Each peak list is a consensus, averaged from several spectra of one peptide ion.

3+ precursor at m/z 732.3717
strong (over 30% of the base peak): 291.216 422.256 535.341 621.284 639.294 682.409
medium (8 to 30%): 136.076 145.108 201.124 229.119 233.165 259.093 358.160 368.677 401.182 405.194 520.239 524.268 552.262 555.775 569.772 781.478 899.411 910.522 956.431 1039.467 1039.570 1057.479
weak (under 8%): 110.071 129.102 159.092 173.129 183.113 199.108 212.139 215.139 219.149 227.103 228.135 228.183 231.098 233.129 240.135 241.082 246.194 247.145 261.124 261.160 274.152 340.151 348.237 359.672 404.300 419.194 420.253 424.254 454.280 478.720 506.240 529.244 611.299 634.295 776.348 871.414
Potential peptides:
1. [+144.1021]-EMFSPYGTVEEVFIMK[+144.1021] (near certain)
Mods: an iTRAQ 4-plex tag on the N-terminus and an iTRAQ 4-plex tag on K16; Formula: C96[13C]6H155N19[15N]2O28S2; Order taken from the database: P5-Y6
Fragment assignments: {"422.256": "y2+", "291.216": "y1+", "682.409": "y4+", "639.294": "b4+", "621.284": "b4-H2O+", "535.341": "y3+", "552.262": "b3+", "1039.467": "b8-H2O+", "781.478": "y5+", "899.411": "b6+", "136.076": "immonium Y", "229.119": "int. VE", "259.093": "int. EE", "956.431": "b7+", "145.108": "cleaved tag", "405.194": "b2+", "201.124": "int. TV", "358.160": "int. VEE", "1057.479": "b8+", "910.522": "y6+", "1039.570": "y7+", "233.165": "int. FI-CO", "524.268": "a3+", "274.152": "b1+", "241.082": "int. EE-H2O", "233.129": "int. PY-CO", "261.160": "int. FI", "173.129": "int. TV-CO", "611.299": "a4+", "871.414": "a6+", "340.151": "int. VEE-H2O", "183.113": "int. TV-H2O", "247.145": "int. VF", "261.124": "int. PY", "219.149": "int. VF-CO", "419.194": "int. PYGT", "231.098": "int. EE-CO"}

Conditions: In terms of species, the sample is from Plasmodium falciparum. Fragmentation technique: HCD.